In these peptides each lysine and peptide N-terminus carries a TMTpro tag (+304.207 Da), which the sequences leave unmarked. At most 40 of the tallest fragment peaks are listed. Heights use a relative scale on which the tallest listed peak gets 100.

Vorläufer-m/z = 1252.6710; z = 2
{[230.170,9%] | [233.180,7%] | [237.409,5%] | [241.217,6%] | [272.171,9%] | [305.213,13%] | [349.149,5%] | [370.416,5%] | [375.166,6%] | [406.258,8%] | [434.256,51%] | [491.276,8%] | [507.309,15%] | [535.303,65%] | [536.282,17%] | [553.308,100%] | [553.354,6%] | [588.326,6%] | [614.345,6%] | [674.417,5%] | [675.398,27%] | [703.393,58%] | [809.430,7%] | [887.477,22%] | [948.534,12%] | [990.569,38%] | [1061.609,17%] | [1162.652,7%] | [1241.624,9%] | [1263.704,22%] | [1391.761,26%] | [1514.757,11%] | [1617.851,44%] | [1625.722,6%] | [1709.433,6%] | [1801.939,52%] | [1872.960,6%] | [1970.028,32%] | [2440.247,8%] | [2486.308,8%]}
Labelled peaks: {"y2 +PR": 272.171, "y5 +PPS": 553.308, "y9": 990.569, "y10 +A": 1061.609, "y11 +T": 1162.652, "y12 +T": 1263.704, "y14 +GA": 1391.761, "y16 +PE": 1617.851, "y16^2": 809.430, "y18 +PS": 1801.939, "y19 +A": 1872.960, "y20 +P": 1970.028, "b1 +E": 434.256, "b2 +T": 535.303, "b4 +PA": 703.393, "b6 +PS": 887.477, "b10": 1241.624, "b13 +TTA": 1514.757, "y5-NH3": 536.282, "b3-H2O": 614.345, "a1": 406.258, "a2": 507.309, "a4": 675.398, "cleaved tag": 305.213}
Match: ETPAPSPEGATTAPVQIPPSPR, almost certain, 99%
Cleavages seen: 12 of 21 | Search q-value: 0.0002 | Protein: Nascent polypeptide-associated complex subunit alpha, muscle-specific form (Naca, P70670) | Protein positions: 1363-1384 | Protein's organism: Mus musculus

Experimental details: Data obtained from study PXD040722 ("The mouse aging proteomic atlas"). The sample originates from Mus musculus. Sample conditions: strain: C57BL/6J; genotype: wild type; mixed in run: ages 6, 15, 24 and 30 months. Peptides were produced with trypsin as the protease. The instrument in this experiment was Orbitrap Fusion Lumos.